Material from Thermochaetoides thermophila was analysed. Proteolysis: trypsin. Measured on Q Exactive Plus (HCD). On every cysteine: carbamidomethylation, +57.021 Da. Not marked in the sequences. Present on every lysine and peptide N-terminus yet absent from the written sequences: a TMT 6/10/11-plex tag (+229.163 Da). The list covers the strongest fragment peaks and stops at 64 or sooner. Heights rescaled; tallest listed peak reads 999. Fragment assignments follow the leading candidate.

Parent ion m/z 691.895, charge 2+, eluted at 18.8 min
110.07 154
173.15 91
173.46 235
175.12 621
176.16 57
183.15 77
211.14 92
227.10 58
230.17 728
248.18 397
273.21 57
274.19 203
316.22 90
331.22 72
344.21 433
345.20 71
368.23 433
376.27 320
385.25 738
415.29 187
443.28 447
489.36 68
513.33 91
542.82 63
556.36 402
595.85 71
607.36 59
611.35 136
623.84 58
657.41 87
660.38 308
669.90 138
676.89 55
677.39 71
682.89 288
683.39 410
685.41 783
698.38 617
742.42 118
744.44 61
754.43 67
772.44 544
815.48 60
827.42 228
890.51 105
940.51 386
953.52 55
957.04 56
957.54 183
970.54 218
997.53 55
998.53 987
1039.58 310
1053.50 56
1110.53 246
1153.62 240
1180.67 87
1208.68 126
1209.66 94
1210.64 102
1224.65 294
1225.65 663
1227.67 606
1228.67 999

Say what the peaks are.
mz,ion
175.12,y1 +R
385.25,y3 +PL
611.35,y5 +PE
698.38,y6 +S
827.42,y7 +E
940.51,y8 +L
1039.58,y9 +V
344.21,b1 +N
443.28,b2 +V
556.36,b3 +L
685.41,b4 +E
772.44,b5 +S
998.53,b7 +PE
1208.68,b9 +PL
368.23,y3-NH3
754.43,b5-H2O
316.22,a1
415.29,a2
657.41,a4
744.44,a5
970.54,a7
1180.67,a9
682.89,precursor-H2O 2+
683.39,precursor-NH3 2+
183.15,int(PL-CO)
211.14,int(PL)
227.10,int(PE)
230.17,whole tag

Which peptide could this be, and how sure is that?
NVLESPEPLR, 99%

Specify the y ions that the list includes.
y1, y3, y5, y6, y7, y8 and y9.

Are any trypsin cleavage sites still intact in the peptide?
None were missed.

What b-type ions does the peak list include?
b1, b2, b3, b4, b5, b7 and b9.

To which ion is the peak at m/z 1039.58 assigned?
At m/z 1039.58 the ion is y9, which denotes the last 9 residues (VLESPEPLR), charge 1+.